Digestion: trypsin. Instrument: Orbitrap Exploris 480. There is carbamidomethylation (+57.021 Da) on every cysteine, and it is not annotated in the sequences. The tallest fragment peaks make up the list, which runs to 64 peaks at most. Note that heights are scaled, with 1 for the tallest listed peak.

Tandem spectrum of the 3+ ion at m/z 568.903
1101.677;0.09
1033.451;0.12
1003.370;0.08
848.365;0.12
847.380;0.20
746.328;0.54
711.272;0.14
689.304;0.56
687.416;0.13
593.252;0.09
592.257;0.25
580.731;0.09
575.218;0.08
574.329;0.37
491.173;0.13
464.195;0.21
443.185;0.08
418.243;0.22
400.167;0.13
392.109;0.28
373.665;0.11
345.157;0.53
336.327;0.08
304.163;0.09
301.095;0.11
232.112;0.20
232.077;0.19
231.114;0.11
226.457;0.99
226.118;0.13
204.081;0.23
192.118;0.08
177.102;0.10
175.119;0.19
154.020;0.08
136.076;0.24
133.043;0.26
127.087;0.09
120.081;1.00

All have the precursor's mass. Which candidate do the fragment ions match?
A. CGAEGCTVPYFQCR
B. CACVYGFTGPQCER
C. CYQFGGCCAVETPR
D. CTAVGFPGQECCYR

CACVYGFTGPQCER (B). Ion matches (b and y): 2 for A, 13 for B, 1 for C and 1 for D.

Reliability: very high
Ion assignments: {"y1": 175.119, "y2": 304.163, "y3": 464.195, "y4": 592.257, "y5": 689.304, "y5++": 345.157, "y6": 746.328, "y6++": 373.665, "y7": 847.380, "b2": 232.077, "b3": 392.109, "b4": 491.173, "b6": 711.272, "y4-NH3": 575.218, "y9-H2O": 1033.451, "a1": 133.043, "a2": 204.081, "int PQ": 226.118, "imm(F)": 120.081, "imm(Y)": 136.076}